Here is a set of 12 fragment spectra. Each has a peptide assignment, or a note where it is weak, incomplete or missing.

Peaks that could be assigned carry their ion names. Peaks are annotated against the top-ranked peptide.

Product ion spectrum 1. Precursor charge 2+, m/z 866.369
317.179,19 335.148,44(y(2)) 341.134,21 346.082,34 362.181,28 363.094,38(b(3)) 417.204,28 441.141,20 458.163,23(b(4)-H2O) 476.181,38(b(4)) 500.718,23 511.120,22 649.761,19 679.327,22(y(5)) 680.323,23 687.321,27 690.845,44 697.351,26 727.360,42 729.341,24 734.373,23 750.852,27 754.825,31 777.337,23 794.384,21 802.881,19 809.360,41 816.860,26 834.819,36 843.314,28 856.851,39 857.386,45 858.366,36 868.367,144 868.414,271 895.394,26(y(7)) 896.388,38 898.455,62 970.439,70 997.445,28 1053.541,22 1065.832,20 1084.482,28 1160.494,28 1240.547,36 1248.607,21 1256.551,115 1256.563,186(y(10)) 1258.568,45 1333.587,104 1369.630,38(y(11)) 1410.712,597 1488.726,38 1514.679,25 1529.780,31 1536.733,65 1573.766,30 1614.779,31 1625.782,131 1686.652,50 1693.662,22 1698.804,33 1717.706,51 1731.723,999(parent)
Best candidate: DC(+57.02)SLPYTSESKEC(+57.02)R, probability 90%

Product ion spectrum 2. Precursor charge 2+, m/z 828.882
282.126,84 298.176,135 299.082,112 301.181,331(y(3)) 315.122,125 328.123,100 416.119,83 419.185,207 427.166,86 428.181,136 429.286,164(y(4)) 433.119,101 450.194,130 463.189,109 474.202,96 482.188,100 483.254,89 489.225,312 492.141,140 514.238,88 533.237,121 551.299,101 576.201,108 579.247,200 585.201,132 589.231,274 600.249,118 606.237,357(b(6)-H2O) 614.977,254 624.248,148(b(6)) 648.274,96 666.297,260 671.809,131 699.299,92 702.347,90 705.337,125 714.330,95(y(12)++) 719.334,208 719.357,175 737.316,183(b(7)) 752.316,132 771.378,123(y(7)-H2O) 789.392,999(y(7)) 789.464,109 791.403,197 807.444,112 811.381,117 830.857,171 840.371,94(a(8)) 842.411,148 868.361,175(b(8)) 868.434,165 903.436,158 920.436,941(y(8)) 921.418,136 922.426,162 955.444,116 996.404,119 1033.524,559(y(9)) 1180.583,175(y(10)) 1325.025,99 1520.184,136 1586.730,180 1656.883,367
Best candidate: AASSC(+57.02)FLMAC(+57.02)EKPGK, probability 99%

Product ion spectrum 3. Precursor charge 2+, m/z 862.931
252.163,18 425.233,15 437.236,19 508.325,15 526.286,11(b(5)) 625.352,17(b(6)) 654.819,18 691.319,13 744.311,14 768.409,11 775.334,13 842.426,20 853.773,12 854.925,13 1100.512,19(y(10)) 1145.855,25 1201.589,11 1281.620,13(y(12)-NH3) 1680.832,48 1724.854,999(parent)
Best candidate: TPVEVVGEEGGENRPR, probability 60%

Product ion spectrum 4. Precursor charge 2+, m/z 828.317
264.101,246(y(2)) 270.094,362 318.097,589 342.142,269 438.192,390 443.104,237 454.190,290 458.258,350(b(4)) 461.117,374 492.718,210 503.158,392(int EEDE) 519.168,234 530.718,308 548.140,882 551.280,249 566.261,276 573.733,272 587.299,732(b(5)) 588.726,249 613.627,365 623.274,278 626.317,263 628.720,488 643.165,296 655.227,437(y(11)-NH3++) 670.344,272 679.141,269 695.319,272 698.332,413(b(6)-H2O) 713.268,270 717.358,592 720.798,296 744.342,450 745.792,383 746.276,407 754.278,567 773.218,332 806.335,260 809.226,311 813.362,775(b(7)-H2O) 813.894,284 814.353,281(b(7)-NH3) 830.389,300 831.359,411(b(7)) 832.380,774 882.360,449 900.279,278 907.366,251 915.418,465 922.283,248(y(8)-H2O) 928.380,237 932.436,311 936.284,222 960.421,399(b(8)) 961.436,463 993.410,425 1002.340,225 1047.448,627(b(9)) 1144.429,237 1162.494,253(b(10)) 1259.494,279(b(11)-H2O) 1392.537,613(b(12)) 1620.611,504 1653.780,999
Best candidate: ESLKEEDESDDDNM, probability 99%

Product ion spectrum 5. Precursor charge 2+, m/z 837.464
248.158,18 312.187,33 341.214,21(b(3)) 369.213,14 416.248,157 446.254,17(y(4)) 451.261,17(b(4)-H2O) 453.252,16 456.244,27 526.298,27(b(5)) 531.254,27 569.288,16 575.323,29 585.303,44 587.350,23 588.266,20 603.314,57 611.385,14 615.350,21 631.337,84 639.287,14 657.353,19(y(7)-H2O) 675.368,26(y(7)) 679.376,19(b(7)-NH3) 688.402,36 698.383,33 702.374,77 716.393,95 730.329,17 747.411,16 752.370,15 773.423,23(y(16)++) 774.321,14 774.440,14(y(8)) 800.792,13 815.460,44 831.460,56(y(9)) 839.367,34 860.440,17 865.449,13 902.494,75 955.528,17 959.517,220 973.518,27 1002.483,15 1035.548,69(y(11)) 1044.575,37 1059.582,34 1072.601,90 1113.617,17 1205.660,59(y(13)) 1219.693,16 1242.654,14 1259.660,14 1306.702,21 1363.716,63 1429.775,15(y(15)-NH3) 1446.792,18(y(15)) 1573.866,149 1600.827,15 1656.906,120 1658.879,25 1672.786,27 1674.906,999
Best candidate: QVLQGLGFGVTGALDAK, probability 90%

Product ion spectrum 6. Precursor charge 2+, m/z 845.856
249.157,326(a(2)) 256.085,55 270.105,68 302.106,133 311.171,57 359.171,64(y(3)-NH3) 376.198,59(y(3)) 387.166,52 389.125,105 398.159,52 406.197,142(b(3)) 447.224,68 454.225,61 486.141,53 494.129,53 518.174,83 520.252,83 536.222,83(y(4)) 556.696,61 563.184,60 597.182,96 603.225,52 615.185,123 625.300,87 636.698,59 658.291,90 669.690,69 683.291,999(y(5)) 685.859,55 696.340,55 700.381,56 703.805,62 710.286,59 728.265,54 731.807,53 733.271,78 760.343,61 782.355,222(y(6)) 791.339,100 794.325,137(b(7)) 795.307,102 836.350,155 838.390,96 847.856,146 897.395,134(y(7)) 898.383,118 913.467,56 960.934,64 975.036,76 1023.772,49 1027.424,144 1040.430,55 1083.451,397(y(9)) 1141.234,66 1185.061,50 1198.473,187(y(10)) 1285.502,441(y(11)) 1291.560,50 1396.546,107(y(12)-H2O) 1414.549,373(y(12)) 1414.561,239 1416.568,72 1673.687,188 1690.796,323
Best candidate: YLESDGEDVFC(+57.02)NSR, probability 99%

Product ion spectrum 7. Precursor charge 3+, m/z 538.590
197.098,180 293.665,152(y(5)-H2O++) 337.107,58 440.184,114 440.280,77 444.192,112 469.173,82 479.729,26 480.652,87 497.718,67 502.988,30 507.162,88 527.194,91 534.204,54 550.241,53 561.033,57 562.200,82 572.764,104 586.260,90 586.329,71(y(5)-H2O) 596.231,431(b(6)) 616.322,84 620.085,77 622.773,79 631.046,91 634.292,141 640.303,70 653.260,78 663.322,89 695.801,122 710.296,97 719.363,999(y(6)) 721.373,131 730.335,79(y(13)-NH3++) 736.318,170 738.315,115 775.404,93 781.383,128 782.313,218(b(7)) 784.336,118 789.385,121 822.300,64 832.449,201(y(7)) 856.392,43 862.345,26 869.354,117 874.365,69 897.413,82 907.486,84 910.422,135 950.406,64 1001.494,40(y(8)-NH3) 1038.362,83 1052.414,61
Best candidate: HSAEGNWIDEATKR, probability 60%

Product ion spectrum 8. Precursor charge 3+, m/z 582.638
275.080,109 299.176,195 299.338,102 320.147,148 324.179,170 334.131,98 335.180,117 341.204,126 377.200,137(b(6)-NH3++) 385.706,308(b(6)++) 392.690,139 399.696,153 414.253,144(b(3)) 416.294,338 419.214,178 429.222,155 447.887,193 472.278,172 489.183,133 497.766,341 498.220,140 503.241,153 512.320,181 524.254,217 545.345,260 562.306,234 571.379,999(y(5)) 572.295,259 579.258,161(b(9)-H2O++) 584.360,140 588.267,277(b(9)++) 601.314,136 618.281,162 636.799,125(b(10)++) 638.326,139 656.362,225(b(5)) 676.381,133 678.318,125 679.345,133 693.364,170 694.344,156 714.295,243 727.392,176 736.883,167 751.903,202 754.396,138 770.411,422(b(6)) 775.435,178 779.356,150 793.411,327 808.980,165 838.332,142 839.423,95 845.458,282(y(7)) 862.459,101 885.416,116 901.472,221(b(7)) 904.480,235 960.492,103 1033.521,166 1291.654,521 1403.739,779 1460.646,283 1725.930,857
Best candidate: RKELENMC(+57.02)NPIITK, probability 90%

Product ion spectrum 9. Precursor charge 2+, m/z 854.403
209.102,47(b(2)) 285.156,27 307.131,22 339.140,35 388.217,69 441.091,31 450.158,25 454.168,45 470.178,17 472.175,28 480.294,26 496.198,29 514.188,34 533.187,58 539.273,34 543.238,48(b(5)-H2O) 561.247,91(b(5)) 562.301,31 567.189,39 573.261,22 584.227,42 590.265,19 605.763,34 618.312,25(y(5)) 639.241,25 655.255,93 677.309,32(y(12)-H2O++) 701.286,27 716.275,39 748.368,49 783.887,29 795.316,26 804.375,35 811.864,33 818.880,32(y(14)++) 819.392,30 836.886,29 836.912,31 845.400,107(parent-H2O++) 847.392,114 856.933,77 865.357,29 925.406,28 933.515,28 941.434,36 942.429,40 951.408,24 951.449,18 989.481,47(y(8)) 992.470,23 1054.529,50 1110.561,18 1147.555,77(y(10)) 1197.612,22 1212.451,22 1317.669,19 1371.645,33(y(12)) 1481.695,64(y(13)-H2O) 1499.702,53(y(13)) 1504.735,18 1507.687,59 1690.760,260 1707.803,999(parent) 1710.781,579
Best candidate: AHQSHSAEIESQIDR, probability 90%

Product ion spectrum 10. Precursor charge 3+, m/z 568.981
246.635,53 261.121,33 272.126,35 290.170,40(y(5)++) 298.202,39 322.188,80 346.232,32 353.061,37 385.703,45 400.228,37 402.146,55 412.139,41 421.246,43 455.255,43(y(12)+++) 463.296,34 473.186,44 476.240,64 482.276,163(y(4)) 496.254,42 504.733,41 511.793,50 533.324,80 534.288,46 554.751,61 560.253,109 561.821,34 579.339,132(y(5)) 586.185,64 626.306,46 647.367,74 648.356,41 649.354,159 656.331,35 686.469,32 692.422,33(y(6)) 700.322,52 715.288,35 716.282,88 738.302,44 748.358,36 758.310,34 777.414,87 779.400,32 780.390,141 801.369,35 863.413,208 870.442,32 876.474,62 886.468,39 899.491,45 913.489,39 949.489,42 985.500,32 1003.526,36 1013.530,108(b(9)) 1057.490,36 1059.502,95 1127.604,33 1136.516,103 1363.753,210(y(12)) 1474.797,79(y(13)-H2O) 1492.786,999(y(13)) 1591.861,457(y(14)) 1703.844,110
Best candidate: LVELERGDTLPHGLR, probability 90%

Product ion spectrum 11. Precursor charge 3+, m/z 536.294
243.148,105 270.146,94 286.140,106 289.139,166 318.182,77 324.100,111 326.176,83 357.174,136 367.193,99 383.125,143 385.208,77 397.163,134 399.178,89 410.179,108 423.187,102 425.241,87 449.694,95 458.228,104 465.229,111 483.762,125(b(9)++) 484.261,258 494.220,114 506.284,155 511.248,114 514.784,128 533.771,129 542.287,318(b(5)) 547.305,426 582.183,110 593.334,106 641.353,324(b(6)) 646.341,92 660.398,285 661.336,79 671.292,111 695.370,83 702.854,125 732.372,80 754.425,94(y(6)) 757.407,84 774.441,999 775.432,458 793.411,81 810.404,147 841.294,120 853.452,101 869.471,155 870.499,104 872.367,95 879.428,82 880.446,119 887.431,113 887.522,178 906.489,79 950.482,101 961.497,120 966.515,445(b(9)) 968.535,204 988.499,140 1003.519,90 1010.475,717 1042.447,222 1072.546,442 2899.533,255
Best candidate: KQVEGVPDLVHVMR, probability 90%

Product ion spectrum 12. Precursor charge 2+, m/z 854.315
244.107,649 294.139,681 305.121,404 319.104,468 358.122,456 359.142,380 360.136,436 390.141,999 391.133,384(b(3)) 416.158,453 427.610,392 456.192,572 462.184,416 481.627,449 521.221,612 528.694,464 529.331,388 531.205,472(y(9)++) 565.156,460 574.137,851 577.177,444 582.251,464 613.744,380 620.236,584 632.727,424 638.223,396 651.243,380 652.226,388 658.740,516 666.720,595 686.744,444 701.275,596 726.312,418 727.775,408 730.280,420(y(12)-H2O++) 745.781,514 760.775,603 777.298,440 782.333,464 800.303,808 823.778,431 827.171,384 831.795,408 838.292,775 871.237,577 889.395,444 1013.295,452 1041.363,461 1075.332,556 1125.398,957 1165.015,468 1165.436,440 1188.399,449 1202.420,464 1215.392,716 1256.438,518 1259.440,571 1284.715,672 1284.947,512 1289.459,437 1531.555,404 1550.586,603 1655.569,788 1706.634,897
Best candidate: ETC(+57.02)QQAGC(+57.02)C(+57.02)YDSTK, probability 60%

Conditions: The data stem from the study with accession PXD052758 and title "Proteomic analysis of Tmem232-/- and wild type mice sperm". The sample originates from Mus musculus. The enzyme used for digestion was trypsin. The experiment used timsTOF Pro as its mass spectrometer. Peaks come from MaxQuant's processed lists, in which most multiply charged fragments are given as 1+.